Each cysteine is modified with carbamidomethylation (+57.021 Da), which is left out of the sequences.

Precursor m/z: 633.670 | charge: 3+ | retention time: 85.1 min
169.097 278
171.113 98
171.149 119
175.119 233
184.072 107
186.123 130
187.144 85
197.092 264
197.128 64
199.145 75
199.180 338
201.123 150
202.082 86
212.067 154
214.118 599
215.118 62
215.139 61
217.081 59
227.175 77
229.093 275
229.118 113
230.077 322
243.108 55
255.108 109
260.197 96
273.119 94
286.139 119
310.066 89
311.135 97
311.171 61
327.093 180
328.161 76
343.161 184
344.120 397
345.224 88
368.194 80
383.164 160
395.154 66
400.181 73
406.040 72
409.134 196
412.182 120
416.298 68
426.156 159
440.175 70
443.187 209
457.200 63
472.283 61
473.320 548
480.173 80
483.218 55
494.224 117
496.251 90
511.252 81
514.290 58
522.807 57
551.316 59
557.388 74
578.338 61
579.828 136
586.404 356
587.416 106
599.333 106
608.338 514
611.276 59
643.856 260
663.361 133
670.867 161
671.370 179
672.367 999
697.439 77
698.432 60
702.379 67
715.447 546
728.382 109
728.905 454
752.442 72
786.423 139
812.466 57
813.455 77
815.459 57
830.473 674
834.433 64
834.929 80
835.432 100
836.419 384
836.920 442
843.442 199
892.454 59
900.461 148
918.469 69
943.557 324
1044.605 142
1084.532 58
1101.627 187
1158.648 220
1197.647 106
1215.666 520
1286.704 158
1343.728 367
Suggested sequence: VNNDLGAGGGTLDEIGRLK (0.99)
Modified residues: none
Calculated monoisotopic mass: 1897.9858 Da
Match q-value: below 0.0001
Protein: Outer membrane protein, putative (SPO2133, Q5LRJ4)
Organism: Ruegeria pomeroyi
Precursor neutral mass: 1897.988 Da
Marked peaks:
171.113 LG internal
186.123 a2
187.144 TL-CO internal
197.092 b2-NH3
197.128 TL-H2O internal
201.123 DL-CO internal
202.082 ND-CO internal
214.118 b2
215.139 TL internal
229.093 NN internal
229.118 DL internal
230.077 ND internal
243.108 GAGG internal
260.197 y2
273.119 GGGT internal
286.139 DLG internal
311.135 b3-NH3
328.161 b3
343.161 NDL internal
344.120 NND internal
400.181 NDLG internal
416.298 y3
443.187 b4
472.283 y8^2
473.320 y4
514.290 y9-NH3^2
522.807 y9^2
551.316 y10^2
579.828 y11^2
586.404 y5
599.333 y12-H2O^2
608.338 y12^2
643.856 y13^2
663.361 y14-H2O^2
672.367 y14^2
697.439 y6-H2O
715.447 y6
728.905 y15^2
786.423 y16^2
812.466 y7-H2O
830.473 y7
834.433 y17-H2O^2
834.929 y17-NH3^2
835.432 y17-NH3^2 13C
843.442 y17^2
900.461 y18^2
943.557 y8
1044.605 y9
1101.627 y10
1158.648 y11
1215.666 y12
1286.704 y13
1343.728 y14

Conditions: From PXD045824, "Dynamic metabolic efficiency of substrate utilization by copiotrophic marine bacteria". The study covers Alteromonas macleodii and Ruegeria pomeroyi DSS-3. Proteins were proteolysed with trypsin. Note that the instrument was Orbitrap Fusion.